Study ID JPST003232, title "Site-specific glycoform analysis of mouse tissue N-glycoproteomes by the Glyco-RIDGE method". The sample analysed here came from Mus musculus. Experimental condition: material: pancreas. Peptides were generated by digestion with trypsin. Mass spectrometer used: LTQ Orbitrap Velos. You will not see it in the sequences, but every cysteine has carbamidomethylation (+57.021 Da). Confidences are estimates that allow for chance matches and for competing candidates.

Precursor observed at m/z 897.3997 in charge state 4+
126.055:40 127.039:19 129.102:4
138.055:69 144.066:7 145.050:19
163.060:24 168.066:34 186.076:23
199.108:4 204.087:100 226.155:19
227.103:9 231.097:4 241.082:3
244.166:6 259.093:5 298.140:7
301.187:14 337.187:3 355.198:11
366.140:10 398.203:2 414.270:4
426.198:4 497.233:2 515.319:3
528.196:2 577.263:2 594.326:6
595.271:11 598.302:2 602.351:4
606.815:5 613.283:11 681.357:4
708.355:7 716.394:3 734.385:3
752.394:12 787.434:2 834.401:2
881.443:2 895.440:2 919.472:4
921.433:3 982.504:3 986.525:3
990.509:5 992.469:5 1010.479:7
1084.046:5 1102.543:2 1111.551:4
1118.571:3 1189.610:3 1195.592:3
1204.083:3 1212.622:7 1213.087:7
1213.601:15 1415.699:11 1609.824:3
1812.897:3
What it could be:
- EEPKEPAASAPEAQANSTLGPK plus an N-glycan near 1362 Da; its composition is open, taking the precursor as the M+2 isotope peak	fairly confident, 90%
Labelled peaks:
- 129.10: y1-18
- 138.06: ox HexNAc fragment
- 144.07: ox HexNAc fragment
- 168.07: ox HexNAc-2H2O
- 186.08: ox HexNAc-H2O
- 199.11: internal EP-28
- 204.09: ox HexNAc
- 226.16: y2-18
- 227.10: internal EP
- 231.10: a2
- 241.08: b2-18
- 244.17: y2
- 259.09: b2
- 298.14: b5-18^2+
- 301.19: y3
- 337.19: internal EPK-18
- 355.20: internal EPK
- 366.14: ox HexHexNAc
- 398.20: internal PAASA
- 414.27: y4
- 426.20: internal PEAQ
- 497.23: b10-17^2+
- 515.32: y5
- 528.20: ox Hex2HexNAc
- 594.33: internal PKEPAA
- 595.27: b5-18
- 598.30: y12-17^2+
- 602.35: y6
- 606.82: y12^2+
- 613.28: b5
- 716.39: y7
- 787.43: y8
- 834.40: b8-18
- 921.43: b9-18
- 982.50: y20^2+
- 986.53: y10
- 992.47: b10-18
- 1010.48: b10
- 1111.55: Y0^2+
- 1195.59: y12-17
- 1212.62: y12
- 1213.09: Y1^2+
- 1609.82: y17